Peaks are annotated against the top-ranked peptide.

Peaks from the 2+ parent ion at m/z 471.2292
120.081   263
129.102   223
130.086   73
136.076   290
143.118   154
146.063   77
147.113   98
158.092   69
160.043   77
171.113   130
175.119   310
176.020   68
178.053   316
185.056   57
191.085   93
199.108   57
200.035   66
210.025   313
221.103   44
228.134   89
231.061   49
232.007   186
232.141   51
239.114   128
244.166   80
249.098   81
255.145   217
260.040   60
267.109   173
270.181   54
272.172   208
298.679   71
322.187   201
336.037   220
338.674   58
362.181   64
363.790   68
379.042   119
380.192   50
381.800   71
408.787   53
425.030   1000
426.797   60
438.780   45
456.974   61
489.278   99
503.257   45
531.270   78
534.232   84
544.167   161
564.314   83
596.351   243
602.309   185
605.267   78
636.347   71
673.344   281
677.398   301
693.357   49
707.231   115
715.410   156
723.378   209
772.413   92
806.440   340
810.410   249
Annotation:
| m/z | ion |
|---|---|
| 175.119 | y1 |
| 489.278 | y4 |
| 636.347 | y5 |
| 723.378 | y6 |
| 810.410 | y7 |
| 158.092 | y1-NH3 |
| 191.085 | a2 |
| 120.081 | Imm-F |
What it could be:
  MSSFNLSR: 90%
Formula: C39H64N12O13S
Theoretical neutral mass: 940.4437 Da
Precursor mass error: +0.2 ppm
Matched intensity: 15%
Bond coverage: 5 of 7
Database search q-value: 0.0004
Taxon: Homo sapiens
Residues the ladder does not order: N5-S7

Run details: The material is from Homo sapiens. Sample conditions: material: oocyte (single cell); time: germinal vesicle stage; treatment: none (immature). The digesting enzyme was trypsin. Fragmentation by HCD; spectra measured on Q Exactive HF.